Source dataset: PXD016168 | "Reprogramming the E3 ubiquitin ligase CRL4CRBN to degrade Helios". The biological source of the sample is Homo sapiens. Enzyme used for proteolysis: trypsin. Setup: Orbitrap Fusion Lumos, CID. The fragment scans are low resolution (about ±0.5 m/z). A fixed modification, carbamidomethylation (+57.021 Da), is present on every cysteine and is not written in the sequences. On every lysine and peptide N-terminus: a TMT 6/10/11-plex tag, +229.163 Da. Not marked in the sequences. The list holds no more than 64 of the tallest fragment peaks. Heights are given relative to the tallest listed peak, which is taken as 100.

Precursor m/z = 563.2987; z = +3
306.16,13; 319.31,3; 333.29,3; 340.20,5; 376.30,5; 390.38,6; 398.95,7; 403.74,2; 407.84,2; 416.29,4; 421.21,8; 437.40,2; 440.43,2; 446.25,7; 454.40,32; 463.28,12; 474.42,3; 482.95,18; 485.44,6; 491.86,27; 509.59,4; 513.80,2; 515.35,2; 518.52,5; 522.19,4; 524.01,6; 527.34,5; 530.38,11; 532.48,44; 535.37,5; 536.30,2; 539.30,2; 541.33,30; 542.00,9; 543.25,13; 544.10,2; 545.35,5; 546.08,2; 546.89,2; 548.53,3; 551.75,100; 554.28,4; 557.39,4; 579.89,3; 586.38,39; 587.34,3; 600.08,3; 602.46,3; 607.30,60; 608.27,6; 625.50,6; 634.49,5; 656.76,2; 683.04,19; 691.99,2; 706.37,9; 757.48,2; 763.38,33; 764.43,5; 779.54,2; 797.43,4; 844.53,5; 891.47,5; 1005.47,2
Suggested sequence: AIATPNQGVWDMR
Chance of being right: 99%
PTMs: only the fixed ones
Elemental formula: C71[13C]4H119N20[15N]O21S
Monoisotopic mass: 1686.8715 Da
Share of listed intensity explained: 77%
Cleavages seen: 9 of 12
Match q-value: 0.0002
From protein: Protein argonaute-1 (AGO1, Q9UL18)
Protein positions: 424-436
Neutral mass: 1686.874 Da
Residues whose order the peaks leave open: A1-A3, M12-R13
Identified fragments: 551.75 y9^2+; 607.30 y4; 532.48 b9-18^2+; 586.38 b4; 763.38 y6; 454.40 b7-18^2+; 541.33 b9^2+; 491.86 b8^2+; 683.04 b11-18^2+; 482.95 b8-18^2+; 306.16 y2; 543.25 y9-17^2+ or y9-18^2+; 463.28 b7^2+; 706.37 y5; 421.21 y3; 446.25 y7^2+; 608.27 y4 M+1; 485.44 b3; 891.47 y7; 764.43 y6 M+1; 797.43 b6; 587.34 b4 M+1; 602.46 y10^2+; 1005.47 y8